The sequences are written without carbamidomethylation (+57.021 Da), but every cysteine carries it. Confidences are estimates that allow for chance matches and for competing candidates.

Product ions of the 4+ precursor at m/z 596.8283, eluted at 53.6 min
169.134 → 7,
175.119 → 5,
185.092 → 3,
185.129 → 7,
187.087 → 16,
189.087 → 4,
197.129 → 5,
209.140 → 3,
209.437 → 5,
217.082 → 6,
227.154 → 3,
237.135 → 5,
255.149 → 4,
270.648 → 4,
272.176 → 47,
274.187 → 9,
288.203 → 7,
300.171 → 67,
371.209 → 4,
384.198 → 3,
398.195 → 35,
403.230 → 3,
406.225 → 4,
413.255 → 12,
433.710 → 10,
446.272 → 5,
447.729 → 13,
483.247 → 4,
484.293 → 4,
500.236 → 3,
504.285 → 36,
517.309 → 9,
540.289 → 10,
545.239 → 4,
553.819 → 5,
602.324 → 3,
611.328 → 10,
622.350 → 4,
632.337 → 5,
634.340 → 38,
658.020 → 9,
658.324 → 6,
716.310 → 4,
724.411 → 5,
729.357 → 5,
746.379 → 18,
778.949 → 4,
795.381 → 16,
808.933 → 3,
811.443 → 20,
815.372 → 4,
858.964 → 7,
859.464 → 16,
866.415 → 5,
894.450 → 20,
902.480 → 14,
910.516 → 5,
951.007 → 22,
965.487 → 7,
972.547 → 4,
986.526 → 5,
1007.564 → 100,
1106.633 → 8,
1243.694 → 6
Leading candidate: LWLAPSCSLLHVPVSLAHEVR
Confidence: almost certain
Modifications: only the fixed ones; Precursor error: +0.3 ppm; Share of listed intensity explained: 68%; Cleavages seen: 17 of 20; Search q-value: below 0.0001; Protein: 5-methyltetrahydropteroyltriglutamate--homocysteine methyltransferase (metE, Q0K0V6); Taxon: Cupriavidus necator; Observed mass: 2383.284 Da
Fragment annotation:
ion	m/z
int(VP-CO)	169.134
y1	175.119
int(PS)	185.092
int(LA)	185.129
int(VP)	197.129
int(HV-CO)	209.140
int(HV)	237.135
y4²⁺	270.648
a2	272.176
y2	274.187
b2	300.171
int(WLA)	371.209
y3	403.230
y7²⁺	406.225
b3	413.255
b4	484.293
y9²⁺	504.285
y4	540.289
int(PSCSL)	545.239
y10²⁺	553.819
y5	611.328
y11²⁺	622.350
y17³⁺	634.340
y18³⁺	658.020
int(PSCSLL)	658.324
y6	724.411
y14²⁺	778.949
y7	811.443
y15²⁺	858.964
y16²⁺	902.480
y8	910.516
y17²⁺	951.007
y18²⁺	986.526
y9	1007.564
y10	1106.633
y11	1243.694

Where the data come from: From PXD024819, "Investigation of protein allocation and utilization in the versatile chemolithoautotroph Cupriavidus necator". The sample derives from Cupriavidus necator H16. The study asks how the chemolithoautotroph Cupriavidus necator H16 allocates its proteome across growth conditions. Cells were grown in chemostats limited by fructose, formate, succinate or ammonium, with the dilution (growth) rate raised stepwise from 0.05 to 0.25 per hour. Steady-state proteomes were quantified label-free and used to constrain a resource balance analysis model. Sample conditions: strain: H16 (DSM 428); genome: GCA_000009285.2; material: whole cells; setting: chemostat steady state; medium: minimal medium, ammonium limitation (fructose carbon source); dilution rate: 0.25 per hour. Digestion enzyme: trypsin. Fragmentation by HCD; spectra measured on Q Exactive HF.